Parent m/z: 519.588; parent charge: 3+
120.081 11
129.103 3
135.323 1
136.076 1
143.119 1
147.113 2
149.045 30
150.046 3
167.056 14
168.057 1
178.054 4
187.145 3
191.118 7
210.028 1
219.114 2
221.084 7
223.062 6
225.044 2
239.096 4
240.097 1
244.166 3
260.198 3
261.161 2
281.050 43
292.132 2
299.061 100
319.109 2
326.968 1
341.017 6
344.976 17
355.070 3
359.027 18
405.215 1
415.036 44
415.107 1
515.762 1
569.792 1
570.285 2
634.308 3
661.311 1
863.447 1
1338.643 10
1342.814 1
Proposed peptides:
#1 AFAEFQEHEHALK 85%
Formula: C71H101N19O21
Bond coverage: 6 of 12
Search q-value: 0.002
Protein: RNA-binding protein 28 (RBM28, Q9NW13)
Observed mass: 1555.742 Da
Order taken from the database: A1-F2, F5-Q6, E7-A11
Marked peaks: 120.081 = imm F; 129.103 = y1-H2O; 147.113 = y1; 191.118 = a2; 219.114 = b2; 260.198 = y2; 569.792 = y9 2+; 634.308 = y10 2+; 661.311 = y11-NH3 2+; 863.447 = y7; 1338.643 = y11

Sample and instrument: Species sampled: Homo sapiens. Sample conditions: strain: HEK293T; material: cell lysate immunoprecipitate; genotype: overexpression of tagged ZMYND8, ubiquitin and SPOP. Protease: trypsin. Measured on LTQ Orbitrap Elite. These are deconvoluted peaks, so an ion of higher charge, the precursor included, can appear at its 1+ m/z.